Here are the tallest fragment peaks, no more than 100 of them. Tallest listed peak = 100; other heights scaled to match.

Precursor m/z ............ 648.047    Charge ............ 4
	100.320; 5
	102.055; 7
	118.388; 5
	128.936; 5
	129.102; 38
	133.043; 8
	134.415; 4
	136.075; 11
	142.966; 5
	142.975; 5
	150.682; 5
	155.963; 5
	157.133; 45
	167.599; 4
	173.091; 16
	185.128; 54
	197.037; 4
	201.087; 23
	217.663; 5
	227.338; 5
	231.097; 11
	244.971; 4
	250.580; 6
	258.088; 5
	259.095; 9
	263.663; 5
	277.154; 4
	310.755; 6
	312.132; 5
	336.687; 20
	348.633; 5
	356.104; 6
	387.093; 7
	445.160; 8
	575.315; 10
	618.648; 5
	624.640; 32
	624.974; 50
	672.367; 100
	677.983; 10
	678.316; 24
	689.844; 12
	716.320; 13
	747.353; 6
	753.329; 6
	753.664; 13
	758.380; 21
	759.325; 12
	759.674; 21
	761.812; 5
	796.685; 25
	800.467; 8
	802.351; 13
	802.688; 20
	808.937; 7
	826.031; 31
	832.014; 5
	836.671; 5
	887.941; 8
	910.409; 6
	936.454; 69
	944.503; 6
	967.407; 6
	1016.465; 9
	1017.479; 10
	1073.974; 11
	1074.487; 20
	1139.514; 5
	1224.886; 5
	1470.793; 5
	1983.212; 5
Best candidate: IAEEDC(cam)PC(cam)VHNEATYKPGETIR [0.99]
Mods: carbamidomethylation on C6 and carbamidomethylation on C8 | Monoisotopic mass: 2588.1635 Da | Bonds covered: 10 of 21 | Protein: Mucin-5B (MUC5B, Q9HC84) | Position in protein: 850-871 | Precursor neutral mass: 2588.159 Da | Order not fixed by the main ion series: P7-V9, N11-Y15, G18-R22
Fragment ions: 102.055 (immonium E) | 133.043 (immonium C(cam)) | 136.075 (immonium Y) | 157.133 (a2) | 173.091 (int. AT) | 185.128 (b2) | 201.087 (int. AE) | 231.097 (int. ET) | 336.687 (y6^2) | 575.315 (y5) | 624.640 (y16^3) | 624.974 (y16^3+i) | 672.367 (y6) | 677.983 (y17^3) | 678.316 (y17^3+i) | 689.844 (y12^2) | 716.320 (y18^3) | 758.380 (y13^2) | 800.467 (y7) | 802.351 (y20^3) | 802.688 (y20^3+i) | 826.031 (y21^3) | 936.454 (y16^2) | 1016.465 (y17^2) | 1073.974 (y18^2)

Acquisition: This sample is of Homo sapiens origin. Fragmentation method: HCD.